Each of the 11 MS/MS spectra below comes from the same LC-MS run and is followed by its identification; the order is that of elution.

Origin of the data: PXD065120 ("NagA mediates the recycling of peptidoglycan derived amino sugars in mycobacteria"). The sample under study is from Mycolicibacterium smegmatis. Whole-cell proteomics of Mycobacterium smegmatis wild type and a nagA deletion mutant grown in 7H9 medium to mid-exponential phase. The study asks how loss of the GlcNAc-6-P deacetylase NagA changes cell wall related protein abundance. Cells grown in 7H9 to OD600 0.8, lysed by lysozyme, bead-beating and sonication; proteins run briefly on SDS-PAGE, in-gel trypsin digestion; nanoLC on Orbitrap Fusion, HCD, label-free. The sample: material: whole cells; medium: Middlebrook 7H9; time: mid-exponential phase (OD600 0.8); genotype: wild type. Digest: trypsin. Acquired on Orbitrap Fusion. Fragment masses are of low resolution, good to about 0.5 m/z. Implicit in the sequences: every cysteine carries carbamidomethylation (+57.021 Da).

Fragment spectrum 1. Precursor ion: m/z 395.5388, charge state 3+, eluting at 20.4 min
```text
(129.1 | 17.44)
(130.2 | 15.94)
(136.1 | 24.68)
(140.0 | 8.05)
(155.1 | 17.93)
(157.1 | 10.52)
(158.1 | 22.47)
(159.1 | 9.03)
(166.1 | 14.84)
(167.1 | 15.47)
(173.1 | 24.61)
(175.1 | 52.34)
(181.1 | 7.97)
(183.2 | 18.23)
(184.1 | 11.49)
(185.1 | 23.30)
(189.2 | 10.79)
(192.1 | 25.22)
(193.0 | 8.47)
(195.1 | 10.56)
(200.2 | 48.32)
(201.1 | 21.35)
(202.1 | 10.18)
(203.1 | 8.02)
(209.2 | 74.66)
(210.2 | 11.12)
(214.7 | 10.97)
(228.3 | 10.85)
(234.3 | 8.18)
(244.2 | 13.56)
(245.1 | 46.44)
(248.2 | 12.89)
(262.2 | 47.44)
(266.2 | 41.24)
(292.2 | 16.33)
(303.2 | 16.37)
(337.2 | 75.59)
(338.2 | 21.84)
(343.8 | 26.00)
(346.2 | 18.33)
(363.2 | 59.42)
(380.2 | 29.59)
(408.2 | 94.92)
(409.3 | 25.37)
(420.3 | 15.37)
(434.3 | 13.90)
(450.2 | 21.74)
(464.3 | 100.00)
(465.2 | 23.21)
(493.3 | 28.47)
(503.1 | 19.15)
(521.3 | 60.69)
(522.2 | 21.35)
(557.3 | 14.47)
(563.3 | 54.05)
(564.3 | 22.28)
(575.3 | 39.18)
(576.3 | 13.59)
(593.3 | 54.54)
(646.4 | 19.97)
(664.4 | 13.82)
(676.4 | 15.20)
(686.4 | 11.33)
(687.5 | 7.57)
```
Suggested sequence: AHGAALAETTSR [very strong, 99%]
Annotation: {"175.1": "y1", "262.2": "y2", "363.2": "y3", "464.3": "y4", "593.3": "y5", "664.4": "y6", "557.3": "y11 2+", "209.2": "b2", "266.2": "b3", "337.2": "b4", "408.2": "b5", "521.3": "b6", "157.1": "y1-H2O", "158.1": "y1-NH3", "244.2": "y2-H2O", "346.2": "y3-NH3", "248.2": "b3-H2O", "181.1": "a2", "380.2": "a5 or y7-H2O 2+", "409.3": "b5 iso1", "465.2": "y4 iso1", "522.2": "b6 iso1"}

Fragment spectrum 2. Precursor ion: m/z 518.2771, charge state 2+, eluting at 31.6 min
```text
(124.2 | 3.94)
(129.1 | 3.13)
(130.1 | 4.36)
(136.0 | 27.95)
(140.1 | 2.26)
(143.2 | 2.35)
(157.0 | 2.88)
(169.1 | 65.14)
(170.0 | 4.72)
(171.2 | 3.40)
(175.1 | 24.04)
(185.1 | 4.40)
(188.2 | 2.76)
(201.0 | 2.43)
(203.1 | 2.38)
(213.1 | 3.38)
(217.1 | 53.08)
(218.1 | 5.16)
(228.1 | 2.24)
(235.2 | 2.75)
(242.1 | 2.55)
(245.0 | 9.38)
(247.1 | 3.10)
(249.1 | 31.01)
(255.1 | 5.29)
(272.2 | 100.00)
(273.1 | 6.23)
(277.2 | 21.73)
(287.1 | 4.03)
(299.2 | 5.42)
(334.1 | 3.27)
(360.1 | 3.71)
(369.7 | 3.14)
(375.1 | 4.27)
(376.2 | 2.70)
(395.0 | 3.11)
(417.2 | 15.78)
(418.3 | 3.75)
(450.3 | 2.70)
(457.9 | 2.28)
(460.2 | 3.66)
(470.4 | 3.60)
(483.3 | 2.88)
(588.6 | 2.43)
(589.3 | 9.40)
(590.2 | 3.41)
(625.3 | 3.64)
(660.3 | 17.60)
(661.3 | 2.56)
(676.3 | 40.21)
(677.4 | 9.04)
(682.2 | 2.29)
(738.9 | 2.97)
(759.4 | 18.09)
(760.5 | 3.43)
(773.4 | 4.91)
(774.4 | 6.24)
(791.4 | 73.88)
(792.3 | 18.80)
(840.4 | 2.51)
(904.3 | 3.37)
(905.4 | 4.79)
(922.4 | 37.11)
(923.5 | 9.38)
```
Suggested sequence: LYVATTDPR [very strong, 99%]
Annotation: {"175.1": "y1", "272.2": "y2", "245.0": "y4 2+", "589.3": "y5", "660.3": "y6", "759.4": "y7", "922.4": "y8", "277.2": "b2", "376.2": "b3", "255.1": "y2-NH3", "905.4": "y8-NH3", "249.1": "a2", "136.0": "immonium Y", "590.2": "y5 iso1", "661.3": "y6 iso1", "760.5": "y7 iso1", "923.5": "y8 iso1"}

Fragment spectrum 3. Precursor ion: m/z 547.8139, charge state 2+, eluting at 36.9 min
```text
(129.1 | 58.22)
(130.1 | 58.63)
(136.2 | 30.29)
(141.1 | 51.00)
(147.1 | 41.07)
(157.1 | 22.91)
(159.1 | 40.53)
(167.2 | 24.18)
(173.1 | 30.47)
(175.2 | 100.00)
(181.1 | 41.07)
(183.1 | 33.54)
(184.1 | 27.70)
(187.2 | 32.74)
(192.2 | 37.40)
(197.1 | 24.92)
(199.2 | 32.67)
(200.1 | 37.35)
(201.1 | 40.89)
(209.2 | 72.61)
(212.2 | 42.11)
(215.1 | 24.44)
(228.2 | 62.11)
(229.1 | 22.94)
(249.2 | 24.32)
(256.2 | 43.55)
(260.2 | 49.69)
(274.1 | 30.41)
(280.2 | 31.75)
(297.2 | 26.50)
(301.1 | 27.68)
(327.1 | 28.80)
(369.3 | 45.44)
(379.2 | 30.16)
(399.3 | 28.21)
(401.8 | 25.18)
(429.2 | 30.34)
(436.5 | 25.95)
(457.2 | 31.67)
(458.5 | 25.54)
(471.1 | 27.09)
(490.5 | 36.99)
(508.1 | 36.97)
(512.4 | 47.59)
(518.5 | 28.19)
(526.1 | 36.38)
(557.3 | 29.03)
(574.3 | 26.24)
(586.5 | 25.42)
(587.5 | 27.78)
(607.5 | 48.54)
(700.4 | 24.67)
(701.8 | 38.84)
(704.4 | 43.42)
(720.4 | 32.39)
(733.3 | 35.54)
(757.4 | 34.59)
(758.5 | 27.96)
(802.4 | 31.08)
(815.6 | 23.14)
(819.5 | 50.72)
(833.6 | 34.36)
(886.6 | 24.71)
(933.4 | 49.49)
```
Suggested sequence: AHADLVVELK [very strong, 99%]
Annotation: {"147.1": "y1", "260.2": "y2", "587.5": "y5", "700.4": "y6", "815.6": "y7", "886.6": "y8", "512.4": "y9 2+", "209.2": "b2", "280.2": "b3", "129.1": "y1-H2O", "399.3": "y7-H2O 2+", "181.1": "a2"}

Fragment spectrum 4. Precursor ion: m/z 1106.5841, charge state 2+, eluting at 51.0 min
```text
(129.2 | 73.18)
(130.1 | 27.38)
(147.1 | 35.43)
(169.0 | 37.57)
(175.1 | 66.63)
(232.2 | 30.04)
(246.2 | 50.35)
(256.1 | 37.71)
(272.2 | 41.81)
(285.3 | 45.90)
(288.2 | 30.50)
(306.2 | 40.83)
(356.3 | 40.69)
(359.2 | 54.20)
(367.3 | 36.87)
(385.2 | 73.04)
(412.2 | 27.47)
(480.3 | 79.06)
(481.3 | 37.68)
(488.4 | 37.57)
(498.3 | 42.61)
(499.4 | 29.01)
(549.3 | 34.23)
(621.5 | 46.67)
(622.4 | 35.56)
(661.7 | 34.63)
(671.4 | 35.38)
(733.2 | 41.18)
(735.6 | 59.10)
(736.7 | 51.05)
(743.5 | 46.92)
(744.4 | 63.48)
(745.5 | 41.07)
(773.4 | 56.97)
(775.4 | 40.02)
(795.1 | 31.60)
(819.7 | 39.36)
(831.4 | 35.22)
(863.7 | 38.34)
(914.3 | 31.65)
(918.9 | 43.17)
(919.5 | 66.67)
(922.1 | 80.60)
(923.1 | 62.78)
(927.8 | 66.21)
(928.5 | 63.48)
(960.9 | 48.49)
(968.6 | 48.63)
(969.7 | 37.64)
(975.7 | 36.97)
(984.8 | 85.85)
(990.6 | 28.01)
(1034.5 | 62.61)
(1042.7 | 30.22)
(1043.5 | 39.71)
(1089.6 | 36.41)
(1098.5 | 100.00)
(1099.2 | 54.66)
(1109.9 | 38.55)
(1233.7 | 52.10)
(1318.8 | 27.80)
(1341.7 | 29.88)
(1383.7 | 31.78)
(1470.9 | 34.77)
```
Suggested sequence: EGHRPPVPIEEVEPASEIVK [very strong, 99%]
Annotation: {"147.1": "y1", "246.2": "y2", "359.2": "y3", "488.4": "y4", "743.5": "y7", "480.3": "b4", "773.4": "b7", "129.2": "y1-H2O", "306.2": "b3-H2O"}

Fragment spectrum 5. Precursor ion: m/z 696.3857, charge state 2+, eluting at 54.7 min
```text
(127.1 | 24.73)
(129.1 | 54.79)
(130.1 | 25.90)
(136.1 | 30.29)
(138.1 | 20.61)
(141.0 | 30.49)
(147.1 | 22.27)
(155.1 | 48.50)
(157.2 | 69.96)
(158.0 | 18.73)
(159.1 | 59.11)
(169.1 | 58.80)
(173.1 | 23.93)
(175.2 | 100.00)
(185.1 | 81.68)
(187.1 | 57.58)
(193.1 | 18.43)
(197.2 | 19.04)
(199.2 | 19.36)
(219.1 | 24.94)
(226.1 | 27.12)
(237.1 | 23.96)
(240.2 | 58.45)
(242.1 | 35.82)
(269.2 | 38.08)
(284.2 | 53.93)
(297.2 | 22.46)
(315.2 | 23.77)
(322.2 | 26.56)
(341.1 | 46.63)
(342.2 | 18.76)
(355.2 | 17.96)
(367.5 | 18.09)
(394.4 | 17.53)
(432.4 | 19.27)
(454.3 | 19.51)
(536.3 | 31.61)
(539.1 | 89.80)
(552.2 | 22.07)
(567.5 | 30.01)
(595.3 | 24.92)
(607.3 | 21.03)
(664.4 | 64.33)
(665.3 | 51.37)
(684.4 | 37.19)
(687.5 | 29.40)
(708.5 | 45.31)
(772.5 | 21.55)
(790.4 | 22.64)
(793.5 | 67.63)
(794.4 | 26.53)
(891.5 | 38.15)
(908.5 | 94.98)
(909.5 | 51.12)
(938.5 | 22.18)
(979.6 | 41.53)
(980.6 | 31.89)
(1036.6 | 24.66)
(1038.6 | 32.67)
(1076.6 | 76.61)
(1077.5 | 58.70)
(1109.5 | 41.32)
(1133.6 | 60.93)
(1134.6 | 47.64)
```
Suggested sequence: LAIRDDIYGSLR [very strong, 99%]
Annotation: {"175.2": "y1", "432.4": "y4", "595.3": "y5", "708.5": "y6", "938.5": "y8", "185.1": "b2", "454.3": "b4", "684.4": "b6", "552.2": "b5-NH3", "157.2": "a2 or y1-H2O", "687.5": "prec-H2O 2+", "136.1": "immonium Y"}

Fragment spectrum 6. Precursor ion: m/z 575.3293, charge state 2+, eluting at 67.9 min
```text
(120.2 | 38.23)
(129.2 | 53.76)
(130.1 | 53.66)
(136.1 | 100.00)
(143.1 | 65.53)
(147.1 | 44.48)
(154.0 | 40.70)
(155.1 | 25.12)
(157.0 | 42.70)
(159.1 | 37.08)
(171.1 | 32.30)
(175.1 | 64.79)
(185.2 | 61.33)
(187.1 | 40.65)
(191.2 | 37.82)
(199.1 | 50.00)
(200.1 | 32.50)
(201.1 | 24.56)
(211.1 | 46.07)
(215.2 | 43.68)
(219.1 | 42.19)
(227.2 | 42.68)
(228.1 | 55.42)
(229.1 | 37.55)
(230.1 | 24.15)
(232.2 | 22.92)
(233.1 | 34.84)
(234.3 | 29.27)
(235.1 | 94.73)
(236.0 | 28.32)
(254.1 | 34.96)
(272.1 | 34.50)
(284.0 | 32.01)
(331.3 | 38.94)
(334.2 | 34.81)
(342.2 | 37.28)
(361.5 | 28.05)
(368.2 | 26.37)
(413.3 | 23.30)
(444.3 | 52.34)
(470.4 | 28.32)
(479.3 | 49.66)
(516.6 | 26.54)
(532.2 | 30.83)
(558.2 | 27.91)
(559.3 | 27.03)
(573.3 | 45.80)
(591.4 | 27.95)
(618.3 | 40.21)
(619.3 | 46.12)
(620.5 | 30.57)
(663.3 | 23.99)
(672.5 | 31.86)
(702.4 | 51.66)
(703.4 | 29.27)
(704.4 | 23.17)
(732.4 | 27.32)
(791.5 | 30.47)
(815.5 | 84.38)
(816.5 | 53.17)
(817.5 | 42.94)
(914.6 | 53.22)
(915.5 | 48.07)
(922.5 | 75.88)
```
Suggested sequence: VQSYLDLAIK [strong, 95%]
Annotation: {"147.1": "y1", "331.3": "y3", "444.3": "y4", "672.5": "y6", "922.5": "y8", "228.1": "b2", "591.4": "b5", "211.1": "b2-NH3", "136.1": "immonium Y"}

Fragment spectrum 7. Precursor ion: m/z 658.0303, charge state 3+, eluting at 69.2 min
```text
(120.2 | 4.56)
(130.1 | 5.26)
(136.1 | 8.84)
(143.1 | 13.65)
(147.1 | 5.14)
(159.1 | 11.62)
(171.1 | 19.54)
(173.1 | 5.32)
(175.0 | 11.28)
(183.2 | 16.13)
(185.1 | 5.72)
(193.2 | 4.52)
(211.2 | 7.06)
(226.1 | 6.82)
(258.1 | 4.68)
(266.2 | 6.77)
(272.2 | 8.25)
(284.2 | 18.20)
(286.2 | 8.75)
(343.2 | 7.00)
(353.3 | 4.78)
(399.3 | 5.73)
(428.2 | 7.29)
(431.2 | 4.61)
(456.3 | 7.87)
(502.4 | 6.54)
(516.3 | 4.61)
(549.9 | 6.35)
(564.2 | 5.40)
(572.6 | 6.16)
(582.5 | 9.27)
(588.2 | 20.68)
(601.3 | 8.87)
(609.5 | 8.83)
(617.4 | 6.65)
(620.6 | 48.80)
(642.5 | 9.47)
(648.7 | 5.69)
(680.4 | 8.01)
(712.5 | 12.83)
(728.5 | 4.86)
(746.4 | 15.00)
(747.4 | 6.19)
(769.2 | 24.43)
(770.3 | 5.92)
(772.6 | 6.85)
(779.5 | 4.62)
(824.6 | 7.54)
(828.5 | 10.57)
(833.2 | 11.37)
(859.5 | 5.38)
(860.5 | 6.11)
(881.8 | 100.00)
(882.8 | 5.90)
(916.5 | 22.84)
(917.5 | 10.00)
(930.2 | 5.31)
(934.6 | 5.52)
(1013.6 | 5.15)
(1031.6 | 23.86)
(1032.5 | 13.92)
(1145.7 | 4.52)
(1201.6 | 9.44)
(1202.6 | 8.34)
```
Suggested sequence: LPPQLVGRPADGEPAWLR [very strong, 99%]
Annotation: {"175.0": "y1", "642.5": "y5", "828.5": "y7", "712.5": "y13 2+", "769.2": "y14 2+", "833.2": "y15 2+", "881.8": "y16 2+", "588.2": "y16 3+", "930.2": "y17 2+", "620.6": "y17 3+", "211.2": "b2", "1201.6": "b12", "601.3": "b12 2+", "456.3": "y3-H2O", "193.2": "b2-H2O", "183.2": "a2", "159.1": "immonium W", "1202.6": "b12 iso1"}

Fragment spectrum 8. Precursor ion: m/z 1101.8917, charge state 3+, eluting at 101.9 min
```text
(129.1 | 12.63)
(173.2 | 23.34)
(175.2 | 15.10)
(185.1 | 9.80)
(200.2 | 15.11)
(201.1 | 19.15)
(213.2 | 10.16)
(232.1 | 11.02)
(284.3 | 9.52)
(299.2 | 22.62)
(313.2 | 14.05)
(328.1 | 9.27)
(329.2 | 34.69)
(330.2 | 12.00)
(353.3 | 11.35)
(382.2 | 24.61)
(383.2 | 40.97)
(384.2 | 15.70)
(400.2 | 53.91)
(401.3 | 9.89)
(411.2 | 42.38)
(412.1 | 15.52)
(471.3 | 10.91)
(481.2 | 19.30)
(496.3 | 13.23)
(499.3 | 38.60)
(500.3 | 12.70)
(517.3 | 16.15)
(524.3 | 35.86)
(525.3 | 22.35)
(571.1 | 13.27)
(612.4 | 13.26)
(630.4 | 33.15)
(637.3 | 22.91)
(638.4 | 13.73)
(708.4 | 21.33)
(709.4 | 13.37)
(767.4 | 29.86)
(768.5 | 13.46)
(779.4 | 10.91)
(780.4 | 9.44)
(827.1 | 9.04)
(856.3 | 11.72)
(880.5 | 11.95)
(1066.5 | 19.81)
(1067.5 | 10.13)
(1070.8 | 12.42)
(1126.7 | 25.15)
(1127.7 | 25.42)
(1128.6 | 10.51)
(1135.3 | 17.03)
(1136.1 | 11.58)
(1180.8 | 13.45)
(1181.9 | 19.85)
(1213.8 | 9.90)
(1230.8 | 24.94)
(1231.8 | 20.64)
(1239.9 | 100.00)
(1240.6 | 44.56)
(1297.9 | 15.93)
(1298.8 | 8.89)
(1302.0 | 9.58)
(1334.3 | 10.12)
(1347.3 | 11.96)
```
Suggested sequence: SLQAVIVDPGTGEELGDGTVGEIWLHGNNIGR [strong, 90%]
Annotation: {"175.2": "y1", "232.1": "y2", "630.4": "y6", "767.4": "y7", "880.5": "y8", "1066.5": "y9", "1239.9": "y24 2+", "201.1": "b2", "329.2": "b3", "400.2": "b4", "499.3": "b5", "612.4": "b6", "1230.8": "y24-H2O 2+", "382.2": "b4-H2O", "383.2": "b4-NH3", "481.2": "b5-H2O", "471.3": "a5", "173.2": "a2 or y3 2+", "401.3": "b4 iso1", "500.3": "b5 iso1", "768.5": "y7 iso1", "1067.5": "y9 iso1"}

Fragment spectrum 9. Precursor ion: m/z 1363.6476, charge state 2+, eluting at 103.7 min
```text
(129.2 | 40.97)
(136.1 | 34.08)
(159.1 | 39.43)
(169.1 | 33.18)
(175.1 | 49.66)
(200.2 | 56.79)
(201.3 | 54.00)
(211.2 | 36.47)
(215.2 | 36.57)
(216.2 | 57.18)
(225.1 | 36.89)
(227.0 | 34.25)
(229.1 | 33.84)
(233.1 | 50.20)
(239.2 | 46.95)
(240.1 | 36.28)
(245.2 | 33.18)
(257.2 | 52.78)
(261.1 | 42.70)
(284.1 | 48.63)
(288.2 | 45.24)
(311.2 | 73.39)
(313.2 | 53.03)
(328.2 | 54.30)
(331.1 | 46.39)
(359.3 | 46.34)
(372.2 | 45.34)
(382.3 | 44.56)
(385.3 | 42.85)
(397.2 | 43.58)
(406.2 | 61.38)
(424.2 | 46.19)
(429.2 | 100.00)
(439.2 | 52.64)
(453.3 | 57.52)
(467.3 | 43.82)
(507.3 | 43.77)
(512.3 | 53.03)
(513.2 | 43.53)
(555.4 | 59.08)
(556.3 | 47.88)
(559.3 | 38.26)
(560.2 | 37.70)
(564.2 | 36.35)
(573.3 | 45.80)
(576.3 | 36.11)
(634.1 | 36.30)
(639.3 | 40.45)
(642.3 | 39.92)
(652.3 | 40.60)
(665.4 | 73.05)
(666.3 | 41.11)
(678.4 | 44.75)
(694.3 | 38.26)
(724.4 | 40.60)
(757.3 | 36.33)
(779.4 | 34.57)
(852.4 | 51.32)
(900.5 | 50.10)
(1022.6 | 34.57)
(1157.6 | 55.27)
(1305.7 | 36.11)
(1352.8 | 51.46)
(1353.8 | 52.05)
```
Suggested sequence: EFFGTSQLSQFMDQNNPLSGLTHK [strong, 90%]
Annotation: {"284.1": "y2", "385.3": "y3", "555.4": "y5", "642.3": "y6", "852.4": "y8", "424.2": "b3", "406.2": "b3-H2O", "564.2": "b5-H2O", "779.4": "b7-H2O"}

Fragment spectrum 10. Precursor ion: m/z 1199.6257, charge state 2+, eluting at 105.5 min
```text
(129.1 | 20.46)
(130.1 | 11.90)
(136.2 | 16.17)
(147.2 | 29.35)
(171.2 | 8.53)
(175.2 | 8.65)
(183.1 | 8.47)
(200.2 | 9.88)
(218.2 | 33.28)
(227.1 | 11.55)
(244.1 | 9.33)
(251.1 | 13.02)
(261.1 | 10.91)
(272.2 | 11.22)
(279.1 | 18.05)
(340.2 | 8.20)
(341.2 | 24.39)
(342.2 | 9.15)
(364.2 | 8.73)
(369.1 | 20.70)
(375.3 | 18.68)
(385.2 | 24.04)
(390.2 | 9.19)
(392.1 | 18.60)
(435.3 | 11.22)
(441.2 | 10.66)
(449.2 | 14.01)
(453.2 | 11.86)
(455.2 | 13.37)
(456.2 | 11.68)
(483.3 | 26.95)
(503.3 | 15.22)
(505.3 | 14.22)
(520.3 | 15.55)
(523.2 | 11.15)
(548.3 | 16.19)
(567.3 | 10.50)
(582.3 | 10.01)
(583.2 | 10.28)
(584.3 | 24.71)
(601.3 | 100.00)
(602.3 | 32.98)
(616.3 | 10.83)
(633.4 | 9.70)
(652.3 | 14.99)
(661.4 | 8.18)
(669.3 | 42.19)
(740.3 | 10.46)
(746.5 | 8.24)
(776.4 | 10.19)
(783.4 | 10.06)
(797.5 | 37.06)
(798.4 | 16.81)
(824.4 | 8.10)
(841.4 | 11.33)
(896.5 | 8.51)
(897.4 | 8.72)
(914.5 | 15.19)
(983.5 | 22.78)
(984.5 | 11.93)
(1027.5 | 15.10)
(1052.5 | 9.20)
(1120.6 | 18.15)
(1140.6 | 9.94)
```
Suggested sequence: LGVDYLDLYLIHWPVPENNK [very strong, 99%]
Annotation: {"147.2": "y1", "261.1": "y2", "375.3": "y3", "601.3": "y5", "797.5": "y7", "983.5": "y8", "1120.6": "y9", "171.2": "b2", "385.2": "b4", "548.3": "b5", "661.4": "b6", "776.4": "b7", "1052.5": "b9", "129.1": "y1-H2O", "584.3": "y5-NH3", "520.3": "a5", "633.4": "a6", "136.2": "immonium Y", "602.3": "y5 iso1", "798.4": "y7 iso1", "984.5": "y8 iso1"}

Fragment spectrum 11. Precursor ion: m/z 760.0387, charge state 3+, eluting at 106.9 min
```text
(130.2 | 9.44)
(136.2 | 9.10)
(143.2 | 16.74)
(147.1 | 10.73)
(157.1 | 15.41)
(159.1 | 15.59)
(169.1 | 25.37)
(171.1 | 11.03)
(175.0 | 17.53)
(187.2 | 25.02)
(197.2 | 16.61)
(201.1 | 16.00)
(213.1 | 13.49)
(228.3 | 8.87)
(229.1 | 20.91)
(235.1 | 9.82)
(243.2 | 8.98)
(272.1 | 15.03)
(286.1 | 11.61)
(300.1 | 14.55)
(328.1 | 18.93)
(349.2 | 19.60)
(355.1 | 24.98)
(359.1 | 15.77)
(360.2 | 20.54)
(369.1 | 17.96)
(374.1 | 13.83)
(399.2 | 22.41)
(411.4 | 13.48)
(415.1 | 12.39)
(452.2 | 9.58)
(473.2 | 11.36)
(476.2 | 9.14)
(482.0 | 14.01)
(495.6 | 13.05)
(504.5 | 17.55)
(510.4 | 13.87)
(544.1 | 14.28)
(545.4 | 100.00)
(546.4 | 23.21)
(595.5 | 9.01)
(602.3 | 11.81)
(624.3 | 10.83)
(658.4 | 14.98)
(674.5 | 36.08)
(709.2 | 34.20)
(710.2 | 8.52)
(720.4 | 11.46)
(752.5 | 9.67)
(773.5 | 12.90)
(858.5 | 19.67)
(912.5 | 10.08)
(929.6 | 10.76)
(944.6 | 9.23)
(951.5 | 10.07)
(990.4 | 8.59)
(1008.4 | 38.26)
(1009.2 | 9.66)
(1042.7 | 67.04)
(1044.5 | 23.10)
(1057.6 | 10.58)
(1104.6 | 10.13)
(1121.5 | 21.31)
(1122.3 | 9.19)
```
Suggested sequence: M(+15.99)SDPDM(+15.99)IEGIIDAVTIPVMAK [very strong, 99%]
Annotation: {"147.1": "y1", "349.2": "y3", "545.4": "y5", "658.4": "y6", "929.6": "y9", "1044.5": "y10", "235.1": "b2", "709.2": "b6", "951.5": "b8", "1008.4": "b9", "1121.5": "b10", "201.1": "y2-NH3", "912.5": "y9-NH3", "858.5": "y8 or b16-H2O 2+", "546.4": "y5 iso1", "710.2": "b6 iso1", "1009.2": "b9 iso1", "1122.3": "b10 iso1"}